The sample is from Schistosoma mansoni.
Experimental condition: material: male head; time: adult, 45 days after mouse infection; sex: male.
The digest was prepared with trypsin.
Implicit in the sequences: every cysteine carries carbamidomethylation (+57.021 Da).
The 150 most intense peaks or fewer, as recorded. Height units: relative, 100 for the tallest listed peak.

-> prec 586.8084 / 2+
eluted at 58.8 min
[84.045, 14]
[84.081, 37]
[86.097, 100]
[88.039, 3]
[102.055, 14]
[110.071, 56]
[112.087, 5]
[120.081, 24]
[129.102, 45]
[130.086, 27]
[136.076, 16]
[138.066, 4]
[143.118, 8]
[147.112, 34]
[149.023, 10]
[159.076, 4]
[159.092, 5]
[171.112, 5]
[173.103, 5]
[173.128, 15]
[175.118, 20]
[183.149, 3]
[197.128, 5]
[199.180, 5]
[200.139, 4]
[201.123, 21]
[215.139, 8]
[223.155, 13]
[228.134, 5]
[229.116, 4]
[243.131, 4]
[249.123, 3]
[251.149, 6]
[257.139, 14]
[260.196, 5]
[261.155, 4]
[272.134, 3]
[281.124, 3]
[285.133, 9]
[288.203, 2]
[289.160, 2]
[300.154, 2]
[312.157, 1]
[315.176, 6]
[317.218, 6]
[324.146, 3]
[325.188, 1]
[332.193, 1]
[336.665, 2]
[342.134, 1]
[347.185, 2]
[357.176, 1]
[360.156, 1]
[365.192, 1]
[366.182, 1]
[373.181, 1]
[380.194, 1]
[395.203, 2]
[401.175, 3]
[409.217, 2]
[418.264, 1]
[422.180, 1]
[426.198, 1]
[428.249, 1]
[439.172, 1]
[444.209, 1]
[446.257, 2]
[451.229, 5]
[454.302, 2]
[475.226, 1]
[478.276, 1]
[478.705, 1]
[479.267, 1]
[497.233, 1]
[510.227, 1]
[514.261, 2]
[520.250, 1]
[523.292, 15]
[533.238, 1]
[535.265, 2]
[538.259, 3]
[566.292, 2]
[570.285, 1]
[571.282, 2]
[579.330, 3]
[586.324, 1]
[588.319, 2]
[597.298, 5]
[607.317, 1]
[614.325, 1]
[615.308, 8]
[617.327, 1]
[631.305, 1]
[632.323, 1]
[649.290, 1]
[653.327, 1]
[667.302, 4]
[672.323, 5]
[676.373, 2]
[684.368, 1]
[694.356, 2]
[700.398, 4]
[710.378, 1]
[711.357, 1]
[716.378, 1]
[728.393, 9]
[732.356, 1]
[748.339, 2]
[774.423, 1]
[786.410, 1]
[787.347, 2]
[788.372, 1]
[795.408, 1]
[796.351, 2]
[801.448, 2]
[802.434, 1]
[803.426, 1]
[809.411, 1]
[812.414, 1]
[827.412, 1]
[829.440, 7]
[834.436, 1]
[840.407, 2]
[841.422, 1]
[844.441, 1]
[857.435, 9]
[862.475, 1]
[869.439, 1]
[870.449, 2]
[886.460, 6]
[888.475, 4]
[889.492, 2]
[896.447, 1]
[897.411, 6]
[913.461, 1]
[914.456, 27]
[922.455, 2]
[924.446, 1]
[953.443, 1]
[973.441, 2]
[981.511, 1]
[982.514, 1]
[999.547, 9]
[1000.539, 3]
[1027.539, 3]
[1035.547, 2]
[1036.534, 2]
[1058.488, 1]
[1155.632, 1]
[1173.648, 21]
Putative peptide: HINLESFANK
How sure: near certain, 99%
Monoisotopic mass: 1171.5986 Da | Explained intensity: 46% | Bond coverage: 9 of 9 | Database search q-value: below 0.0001 | Precursor neutral mass: 1171.602 Da
Interpreted peaks:
- 147.112: y1
- 261.155: y2
- 332.193: y3
- 566.292: y5
- 922.455: y8
- 1035.547: y9
- 251.149: b2
- 365.192: b3
- 478.276: b4
- 607.317: b5
- 694.356: b6
- 841.422: b7
- 129.102: y1-H2O
- 130.086: y1-NH3
- 347.185: b3-H2O
- 223.155: a2
- 357.176: int NLE
- 444.209: int NLES
- 84.045: imm(E-H2O)
- 84.081: imm(K-NH3)
- 86.097: imm(L/I)
- 102.055: imm(E)
- 110.071: imm(H)
- 120.081: imm(F)